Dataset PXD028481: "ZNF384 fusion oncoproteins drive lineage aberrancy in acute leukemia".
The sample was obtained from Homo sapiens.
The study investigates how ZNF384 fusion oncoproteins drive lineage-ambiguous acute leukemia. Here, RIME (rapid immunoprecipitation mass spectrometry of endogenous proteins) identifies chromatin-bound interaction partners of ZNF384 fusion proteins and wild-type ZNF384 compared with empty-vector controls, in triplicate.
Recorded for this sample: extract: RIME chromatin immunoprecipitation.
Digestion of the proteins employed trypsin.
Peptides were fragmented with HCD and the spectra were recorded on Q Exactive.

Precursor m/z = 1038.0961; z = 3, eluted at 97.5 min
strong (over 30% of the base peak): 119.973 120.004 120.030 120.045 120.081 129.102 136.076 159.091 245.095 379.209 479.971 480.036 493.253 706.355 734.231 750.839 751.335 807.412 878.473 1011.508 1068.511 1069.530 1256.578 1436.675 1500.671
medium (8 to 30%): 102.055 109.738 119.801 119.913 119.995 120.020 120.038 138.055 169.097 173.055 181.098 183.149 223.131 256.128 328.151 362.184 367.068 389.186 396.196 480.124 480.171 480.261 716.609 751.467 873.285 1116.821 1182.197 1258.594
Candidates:
1. N[+0.9840]GEEGMDIDDPFSGFPM[+15.9949]GMGGFTNVNFGR (very likely, 90%)
Chemical formula: C133H190N34O47S3
Theoretical neutral mass: 3111.2685 Da
Protein's organism: Homo sapiens
Precursor neutral mass: 3111.266 Da
Residues the ladder does not order: N1-G2, E3-D7, I8-F15, P16-M17, G18-M19, G21-F22, N24-V25, F27-R29
Interpreted peaks: imm E 102.055, imm F 120.081, b2 173.055, y3-NH3 362.184, y3 379.209, y4 493.253, y6 706.355, b7 734.231, y14++ 750.839, y7 807.412, y9 1011.508, y10 1068.511, y12 1256.578, y14-CH4SO 1436.675, y14 1500.671